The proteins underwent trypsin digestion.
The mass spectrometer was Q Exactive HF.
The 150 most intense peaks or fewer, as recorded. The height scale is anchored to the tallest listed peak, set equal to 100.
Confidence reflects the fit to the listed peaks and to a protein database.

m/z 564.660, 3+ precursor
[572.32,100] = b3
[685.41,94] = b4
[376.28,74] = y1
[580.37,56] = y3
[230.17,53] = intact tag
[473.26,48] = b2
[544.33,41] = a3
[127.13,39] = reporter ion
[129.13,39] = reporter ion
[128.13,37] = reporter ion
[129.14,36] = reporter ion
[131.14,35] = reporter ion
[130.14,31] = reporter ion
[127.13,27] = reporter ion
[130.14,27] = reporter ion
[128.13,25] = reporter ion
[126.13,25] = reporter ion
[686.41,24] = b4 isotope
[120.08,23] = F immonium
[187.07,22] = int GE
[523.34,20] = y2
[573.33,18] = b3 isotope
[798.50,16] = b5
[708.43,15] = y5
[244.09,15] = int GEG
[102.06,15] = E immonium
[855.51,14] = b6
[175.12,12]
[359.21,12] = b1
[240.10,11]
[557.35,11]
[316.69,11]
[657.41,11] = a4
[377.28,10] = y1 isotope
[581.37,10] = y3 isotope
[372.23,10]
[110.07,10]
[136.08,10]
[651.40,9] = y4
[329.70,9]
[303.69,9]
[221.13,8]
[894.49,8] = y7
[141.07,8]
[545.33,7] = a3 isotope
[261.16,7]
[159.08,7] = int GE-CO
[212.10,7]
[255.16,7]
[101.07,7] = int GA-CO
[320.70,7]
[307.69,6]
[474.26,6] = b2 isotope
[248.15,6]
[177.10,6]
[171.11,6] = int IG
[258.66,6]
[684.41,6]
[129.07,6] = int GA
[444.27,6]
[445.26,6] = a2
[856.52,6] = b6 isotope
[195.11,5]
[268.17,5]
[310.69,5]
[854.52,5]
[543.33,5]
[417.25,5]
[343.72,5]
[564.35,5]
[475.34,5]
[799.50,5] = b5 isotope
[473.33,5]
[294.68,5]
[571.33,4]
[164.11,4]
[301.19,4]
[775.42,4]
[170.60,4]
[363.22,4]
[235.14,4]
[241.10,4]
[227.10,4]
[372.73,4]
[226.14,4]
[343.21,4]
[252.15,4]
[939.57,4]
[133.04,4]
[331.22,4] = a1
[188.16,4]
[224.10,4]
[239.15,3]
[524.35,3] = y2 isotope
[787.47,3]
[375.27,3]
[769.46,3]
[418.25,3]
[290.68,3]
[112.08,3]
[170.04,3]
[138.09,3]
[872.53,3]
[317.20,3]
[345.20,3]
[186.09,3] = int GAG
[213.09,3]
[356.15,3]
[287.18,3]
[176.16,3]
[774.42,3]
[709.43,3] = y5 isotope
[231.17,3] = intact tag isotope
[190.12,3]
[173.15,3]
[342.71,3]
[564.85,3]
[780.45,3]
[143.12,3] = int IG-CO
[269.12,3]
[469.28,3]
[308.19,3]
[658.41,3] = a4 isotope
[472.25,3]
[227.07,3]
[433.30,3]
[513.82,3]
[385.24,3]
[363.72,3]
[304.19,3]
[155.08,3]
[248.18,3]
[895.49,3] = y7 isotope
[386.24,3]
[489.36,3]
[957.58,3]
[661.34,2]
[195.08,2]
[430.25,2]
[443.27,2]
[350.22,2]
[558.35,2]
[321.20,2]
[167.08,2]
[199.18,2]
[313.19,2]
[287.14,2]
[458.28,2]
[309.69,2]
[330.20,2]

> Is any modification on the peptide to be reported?
Yes, a TMT 6/10/11-plex tag on the N-terminus and a TMT 6/10/11-plex tag on K12.

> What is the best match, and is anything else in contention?
[TMT6plex]-ENVLIGEGAGFK[TMT6plex]
Est. probability: 0.90

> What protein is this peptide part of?
Medium-chain specific acyl-CoA dehydrogenase, mitochondrial (Acadm, P45952), residues 260 to 271.

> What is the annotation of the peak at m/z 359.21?
The ion at m/z 359.21 is b1, corresponding to the first residue (E), charge 1+.